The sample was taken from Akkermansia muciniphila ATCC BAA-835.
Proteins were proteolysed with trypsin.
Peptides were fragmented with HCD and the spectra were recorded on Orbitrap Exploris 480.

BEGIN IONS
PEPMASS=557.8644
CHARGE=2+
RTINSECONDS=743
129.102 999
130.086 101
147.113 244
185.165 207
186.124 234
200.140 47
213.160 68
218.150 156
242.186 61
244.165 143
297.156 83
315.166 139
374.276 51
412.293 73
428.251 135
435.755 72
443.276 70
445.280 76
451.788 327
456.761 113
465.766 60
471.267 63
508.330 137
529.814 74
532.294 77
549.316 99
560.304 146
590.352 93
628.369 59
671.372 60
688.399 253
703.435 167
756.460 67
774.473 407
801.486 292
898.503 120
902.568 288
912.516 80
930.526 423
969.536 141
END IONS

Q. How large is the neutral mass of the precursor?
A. Neutral mass = 2 × (m/z − 1.00728) = 1113.714 Da.

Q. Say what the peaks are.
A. y(1)-H2O = 129.102 | y(7) = 774.473 | y(8)++ = 451.788 | y(8) = 902.568 | y(1) = 147.113 | a(2) = 185.165 | y(6) = 703.435 | y(9)++ = 508.330 | y(1)-NH3 = 130.086 | y(5) = 590.352 | b(4) = 412.293 | y(8)-NH3++ = 443.276 | b(2) = 213.160 | y(7)-H2O = 756.460 | y(3) = 374.276

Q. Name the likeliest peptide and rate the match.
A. VLKALTDKVK (prob. 99%)

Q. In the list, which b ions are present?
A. b2 and b4.

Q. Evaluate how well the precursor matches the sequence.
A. The deviation from the calculated m/z of 557.8633 is +1.9 ppm.

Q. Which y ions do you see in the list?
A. y1, y3, y5, y6, y7, y8 and y9.